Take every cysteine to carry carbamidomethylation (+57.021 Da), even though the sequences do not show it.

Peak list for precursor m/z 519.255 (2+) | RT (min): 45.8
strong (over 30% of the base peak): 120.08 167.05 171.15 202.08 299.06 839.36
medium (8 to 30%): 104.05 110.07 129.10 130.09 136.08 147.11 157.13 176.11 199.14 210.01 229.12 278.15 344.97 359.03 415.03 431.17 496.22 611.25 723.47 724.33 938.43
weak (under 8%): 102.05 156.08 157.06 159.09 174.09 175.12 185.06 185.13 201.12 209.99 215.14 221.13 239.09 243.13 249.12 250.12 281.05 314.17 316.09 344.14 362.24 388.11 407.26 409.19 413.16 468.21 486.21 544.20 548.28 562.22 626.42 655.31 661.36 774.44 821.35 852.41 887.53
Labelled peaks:
y1 +K: 147.11
y2 +M: 278.15
y3 +M: 409.19
y4 +S: 496.22
y5 +D: 611.25
y6 +L: 724.33
y7 +D: 839.36
y8 +V: 938.43
b2 +VV: 199.14
b3 +D: 314.17
y1-H2O: 129.10
y1-NH3: 130.09
y7-H2O: 821.35
a2: 171.15
int(DLD): 344.14
int(DLDS): 431.17
imm M: 104.05
Putative IDs:
- VVDLDSMMK: almost certain
Mods: none
Monoisotopic mass: 1036.4933 Da
Share of listed intensity explained: 36%
Backbone bonds with an ion: 8 of 8
Neutral mass: 1036.495 Da
Order taken from the database: none

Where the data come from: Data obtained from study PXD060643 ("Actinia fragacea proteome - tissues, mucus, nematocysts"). The sample was taken from Actinia fragacea. Recorded for this sample: extract: SDT buffer protein extract, trypsin digest. Cleavage enzyme: trypsin. These spectra were measured on Q Exactive HF.